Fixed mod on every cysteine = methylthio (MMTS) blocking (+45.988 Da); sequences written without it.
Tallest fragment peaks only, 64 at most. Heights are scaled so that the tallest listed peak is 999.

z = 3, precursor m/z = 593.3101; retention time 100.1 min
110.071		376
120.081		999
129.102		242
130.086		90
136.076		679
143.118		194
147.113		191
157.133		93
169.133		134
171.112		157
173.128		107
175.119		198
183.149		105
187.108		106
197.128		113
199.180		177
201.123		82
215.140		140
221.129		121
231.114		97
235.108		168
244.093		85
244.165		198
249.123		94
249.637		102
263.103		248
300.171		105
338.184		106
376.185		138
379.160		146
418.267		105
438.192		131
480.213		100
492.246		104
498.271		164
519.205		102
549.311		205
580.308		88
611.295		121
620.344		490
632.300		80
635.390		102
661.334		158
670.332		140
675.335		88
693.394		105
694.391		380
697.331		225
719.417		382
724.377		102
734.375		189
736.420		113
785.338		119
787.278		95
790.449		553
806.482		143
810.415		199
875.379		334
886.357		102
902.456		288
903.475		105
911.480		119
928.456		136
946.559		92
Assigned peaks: y8 at 790.45, y6 at 620.34, y7 at 719.42, b7 at 875.38, y1-H2O at 129.10, y5 at 549.31, y1 at 147.11, a2 at 215.14, y4 at 418.27, b4 at 519.21, y1-NH3 at 130.09, y4-NH3 2+ at 201.12, b5 at 632.30
Peptide: LEEM[+15.9949]INELAVAMTAVK 99%
Mods: oxidation on M4
Molecular formula: C76H132N18O26S2
Mass error: +4.7 ppm
Bonds covered: 9 of 15
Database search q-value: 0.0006
Observed mass: 1776.908 Da
Stretches of unproven order: L1-M4, N6-E7, T13-V15

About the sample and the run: Sample organism: Rattus norvegicus. Sample details: strain: BXH6 recombinant inbred; material: liver; genotype: Tuft1 nonsense mutant. For digestion, trypsin was used. The instrument was Orbitrap Exploris 480, and the fragmentation method was HCD.